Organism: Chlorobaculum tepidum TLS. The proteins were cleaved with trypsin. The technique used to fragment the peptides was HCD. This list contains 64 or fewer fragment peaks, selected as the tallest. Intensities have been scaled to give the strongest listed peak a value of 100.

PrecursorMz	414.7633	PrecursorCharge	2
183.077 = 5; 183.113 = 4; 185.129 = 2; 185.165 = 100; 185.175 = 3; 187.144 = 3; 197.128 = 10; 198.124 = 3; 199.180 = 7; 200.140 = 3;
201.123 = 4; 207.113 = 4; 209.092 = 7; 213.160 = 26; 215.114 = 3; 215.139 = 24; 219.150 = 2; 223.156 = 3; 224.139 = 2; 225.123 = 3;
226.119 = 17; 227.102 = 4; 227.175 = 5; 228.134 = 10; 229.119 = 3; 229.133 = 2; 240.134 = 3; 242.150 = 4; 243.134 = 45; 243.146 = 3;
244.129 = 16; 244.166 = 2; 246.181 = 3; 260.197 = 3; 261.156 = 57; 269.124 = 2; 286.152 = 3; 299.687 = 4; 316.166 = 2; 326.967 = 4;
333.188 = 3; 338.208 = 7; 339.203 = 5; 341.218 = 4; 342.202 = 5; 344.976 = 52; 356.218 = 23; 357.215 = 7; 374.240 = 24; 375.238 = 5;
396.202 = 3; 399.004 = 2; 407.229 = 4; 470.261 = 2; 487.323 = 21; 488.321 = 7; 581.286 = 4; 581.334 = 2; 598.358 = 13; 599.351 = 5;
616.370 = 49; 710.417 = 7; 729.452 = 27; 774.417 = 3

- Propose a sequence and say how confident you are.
  VLELLNK
Confidence: near certain

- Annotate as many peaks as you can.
  185.165 -> a2+ | 199.180 -> int LL-CO | 200.140 -> int LN-CO | 213.160 -> b2+ | 215.139 -> int LE-CO | 225.123 -> int LE-H2O | 227.175 -> int LL | 228.134 -> int LN | 243.134 -> int LE | 243.146 -> y2-H2O+ | 244.129 -> y2-NH3+ | 244.166 -> y4++ | 261.156 -> y2+ | 338.208 -> int LEL-H2O | 341.218 -> int LLN | 342.202 -> b3+ | 356.218 -> int LEL | 357.215 -> y3-NH3+ | 374.240 -> y3+ | 470.261 -> int ELLN | 487.323 -> y4+ | 598.358 -> y5-H2O+ | 616.370 -> y5+ | 729.452 -> y6+

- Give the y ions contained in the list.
  y2, y3, y4, y5 and y6.

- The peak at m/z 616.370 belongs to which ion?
  m/z 616.370 is labelled y5+, which refers to the last 5 residues (ELLNK), charge 1+.

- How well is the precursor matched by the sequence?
  theoretical_mz=414.7631; error=+0.5 ppm.

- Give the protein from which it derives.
  Ferritin/DPS domain-containing protein (CT1328, Q8KCT3), residues 16 to 22.